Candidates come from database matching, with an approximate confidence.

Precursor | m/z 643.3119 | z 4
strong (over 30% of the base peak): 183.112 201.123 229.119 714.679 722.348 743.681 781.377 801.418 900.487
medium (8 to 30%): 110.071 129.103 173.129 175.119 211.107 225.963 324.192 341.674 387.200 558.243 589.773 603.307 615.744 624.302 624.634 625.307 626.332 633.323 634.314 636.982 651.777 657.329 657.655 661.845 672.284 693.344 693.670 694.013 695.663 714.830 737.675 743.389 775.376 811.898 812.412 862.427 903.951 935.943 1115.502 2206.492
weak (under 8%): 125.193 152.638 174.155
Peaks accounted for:
| m/z | ion |
|---|---|
| 175.119 | y1 +R |
| 387.200 | y3 +PD |
| 801.418 | y7 |
| 900.487 | y8 +V |
| 633.323 | y11++ +EHV |
| 661.845 | y12++ +G |
| 743.389 | y13++ +Y |
| 811.898 | y14++ +H |
| 862.427 | y15++ +T |
| 935.943 | y16++ +M[+15.9949] |
| 624.302 | y16+++ |
| 657.329 | y17+++ +V |
| 695.663 | y18+++ +D |
| 714.679 | y19+++ +G |
| 743.681 | y20+++ +S |
| 781.377 | y21+++ +L |
| 229.119 | b2 +EV |
| 626.332 | y5-NH3 |
| 903.951 | y16-CH4SO++ |
| 211.107 | b2-H2O |
| 324.192 | b3-H2O |
| 201.123 | a2 |
| 110.071 | imm H |
| 624.634 | y16+++ 13C |
Best match: EVLSGDVM[+15.9949]THYGEHVVSAQKPDR [confident, 99%]
Monoisotopic mass: 2569.2231 Da
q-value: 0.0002

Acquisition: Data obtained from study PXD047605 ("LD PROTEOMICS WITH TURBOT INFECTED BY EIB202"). Material from Scophthalmus maximus was analysed. The sample: material: liver lipid droplets; time: 48 hours post-injection; treatment: PBS injection (control). The enzyme used for digestion was trypsin. Mass spectrometer Q Exactive HF, fragmentation HCD.